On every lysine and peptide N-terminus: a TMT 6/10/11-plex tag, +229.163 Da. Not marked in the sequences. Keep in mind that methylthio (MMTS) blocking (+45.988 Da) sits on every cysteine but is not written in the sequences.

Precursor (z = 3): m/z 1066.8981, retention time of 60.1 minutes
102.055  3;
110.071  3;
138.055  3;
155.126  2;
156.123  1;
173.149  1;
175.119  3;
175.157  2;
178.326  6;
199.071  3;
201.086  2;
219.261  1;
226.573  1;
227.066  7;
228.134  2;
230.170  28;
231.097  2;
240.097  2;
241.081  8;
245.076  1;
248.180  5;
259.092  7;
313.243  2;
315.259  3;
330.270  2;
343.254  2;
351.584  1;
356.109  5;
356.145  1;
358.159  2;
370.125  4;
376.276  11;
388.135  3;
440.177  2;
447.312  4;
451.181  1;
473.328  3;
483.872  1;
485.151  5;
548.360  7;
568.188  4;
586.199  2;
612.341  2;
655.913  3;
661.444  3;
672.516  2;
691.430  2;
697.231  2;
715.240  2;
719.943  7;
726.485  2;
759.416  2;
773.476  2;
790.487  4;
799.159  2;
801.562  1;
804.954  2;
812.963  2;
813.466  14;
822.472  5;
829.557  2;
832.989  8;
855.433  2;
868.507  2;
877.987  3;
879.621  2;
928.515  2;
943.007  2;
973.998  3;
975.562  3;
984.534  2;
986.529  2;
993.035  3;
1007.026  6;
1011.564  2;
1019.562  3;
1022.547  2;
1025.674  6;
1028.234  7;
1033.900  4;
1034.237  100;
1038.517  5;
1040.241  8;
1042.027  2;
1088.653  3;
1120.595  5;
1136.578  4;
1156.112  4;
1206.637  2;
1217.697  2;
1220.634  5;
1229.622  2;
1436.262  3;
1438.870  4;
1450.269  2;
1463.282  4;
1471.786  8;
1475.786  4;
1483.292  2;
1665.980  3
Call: IKELT[Phospho]ERAEDEEEINAELTAK
Confidence: 0.99
Mods: phosphorylation on T5; Chemical formula: C126[13C]12H232N30[15N]3O50P; Monoisotopic mass: 3197.6677 Da; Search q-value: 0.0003; Protein: Myosin-4 (Myh4, Q5SX39); Protein's organism: Mus musculus; Measured neutral mass: 3197.672 Da; Order taken from the database: K2-E3, L4-T5, R7-D10, N15-A16
Ions assigned:
m/z 376.276: y1
m/z 447.312: y2
m/z 548.360: y3
m/z 661.444: y4
m/z 790.487: y5
m/z 975.562: y7
m/z 1088.653: y8
m/z 1217.697: y9
m/z 1475.786: y11
m/z 973.998: y15^2
m/z 1038.517: y16^2
m/z 343.254: b1
m/z 829.557: b3
m/z 1136.578: y18-98^2
m/z 1025.674: b5-98
m/z 655.913: b7-98^2
m/z 691.430: b8-98^2
m/z 813.466: b10-98^2
m/z 877.987: b11-98^2
m/z 1007.026: b13-98^2
m/z 1120.595: b15-98^2
m/z 1156.112: b16-98^2
m/z 1220.634: b17-98^2
m/z 315.259: a1
m/z 672.516: a2
m/z 801.562: a3
m/z 1034.237: precursor-98^3
m/z 201.086: internal AE
m/z 227.066: internal ED-18
m/z 228.134: internal IN
m/z 231.097: internal EE-28
m/z 241.081: internal EE-18
m/z 245.076: internal ED
m/z 259.092: internal EE
m/z 370.125: internal EEE-18
m/z 388.135: internal EEE
m/z 102.055: imm. E
m/z 230.170: tag ion

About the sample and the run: Sampled organism(s): Mus musculus. Sample details: strain: C57BL/6J; material: quadriceps muscle; extract: TiO2 phosphopeptide enrichment (acetyl-lysine flow-through); sex: female; mixed groups: young, aged, aged + Corylin, pooled reference. The peptides come from proteins digested with trypsin. The measurements were made on Orbitrap Fusion Lumos.